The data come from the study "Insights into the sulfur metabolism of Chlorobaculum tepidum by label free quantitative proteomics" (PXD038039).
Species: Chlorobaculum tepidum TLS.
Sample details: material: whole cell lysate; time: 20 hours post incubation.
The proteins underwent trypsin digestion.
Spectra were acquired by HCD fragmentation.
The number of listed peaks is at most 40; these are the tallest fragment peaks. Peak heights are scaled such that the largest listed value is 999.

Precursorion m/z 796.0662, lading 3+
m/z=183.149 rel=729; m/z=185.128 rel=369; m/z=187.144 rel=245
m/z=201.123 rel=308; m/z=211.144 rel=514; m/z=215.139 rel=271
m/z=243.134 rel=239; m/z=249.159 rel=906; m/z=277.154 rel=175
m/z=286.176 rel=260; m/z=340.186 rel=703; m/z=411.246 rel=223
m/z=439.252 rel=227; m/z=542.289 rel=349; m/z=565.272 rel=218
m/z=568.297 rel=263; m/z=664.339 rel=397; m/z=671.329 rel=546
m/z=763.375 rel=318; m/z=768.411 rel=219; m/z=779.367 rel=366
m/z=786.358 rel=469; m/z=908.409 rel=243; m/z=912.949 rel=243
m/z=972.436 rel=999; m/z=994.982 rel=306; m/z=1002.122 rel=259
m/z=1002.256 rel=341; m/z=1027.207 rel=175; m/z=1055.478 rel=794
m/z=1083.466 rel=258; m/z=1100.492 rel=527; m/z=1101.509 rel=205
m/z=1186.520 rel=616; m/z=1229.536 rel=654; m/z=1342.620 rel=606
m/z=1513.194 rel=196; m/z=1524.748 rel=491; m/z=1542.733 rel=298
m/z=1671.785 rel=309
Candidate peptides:
1) IYPLEVESLLEQWDEMHVR	0.99
Molecular formula: C108H164N26O33S
Calculated mass: 2385.1675 Da
Cleavages seen: 11 of 18
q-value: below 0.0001
Precursor neutral mass: 2385.177 Da
Order taken from the database: I1-Y2, P3-V6, S8-L9, H17-R19
Peak labels:
m/z=183.149 rel=729 ann=int(PL-28); m/z=185.128 rel=369 ann=unassigned; m/z=187.144 rel=245 ann=unassigned
m/z=201.123 rel=308 ann=int(SL); m/z=211.144 rel=514 ann=int(PL); m/z=215.139 rel=271 ann=int(LE-28)
m/z=243.134 rel=239 ann=int(LE); m/z=249.159 rel=906 ann=a2; m/z=277.154 rel=175 ann=b2
m/z=286.176 rel=260 ann=unassigned; m/z=340.186 rel=703 ann=int(PLE); m/z=411.246 rel=223 ann=y3
m/z=439.252 rel=227 ann=int(PLEV); m/z=542.289 rel=349 ann=y4; m/z=565.272 rel=218 ann=unassigned
m/z=568.297 rel=263 ann=int(PLEVE); m/z=664.339 rel=397 ann=unassigned; m/z=671.329 rel=546 ann=y5
m/z=763.375 rel=318 ann=unassigned; m/z=768.411 rel=219 ann=unassigned; m/z=779.367 rel=366 ann=unassigned
m/z=786.358 rel=469 ann=y6; m/z=908.409 rel=243 ann=unassigned; m/z=912.949 rel=243 ann=unassigned
m/z=972.436 rel=999 ann=y7; m/z=994.982 rel=306 ann=unassigned; m/z=1002.122 rel=259 ann=unassigned
m/z=1002.256 rel=341 ann=unassigned; m/z=1027.207 rel=175 ann=unassigned; m/z=1055.478 rel=794 ann=unassigned
m/z=1083.466 rel=258 ann=y8-17; m/z=1100.492 rel=527 ann=y8; m/z=1101.509 rel=205 ann=unassigned
m/z=1186.520 rel=616 ann=unassigned; m/z=1229.536 rel=654 ann=y9; m/z=1342.620 rel=606 ann=y10
m/z=1513.194 rel=196 ann=unassigned; m/z=1524.748 rel=491 ann=unassigned; m/z=1542.733 rel=298 ann=y12
m/z=1671.785 rel=309 ann=y13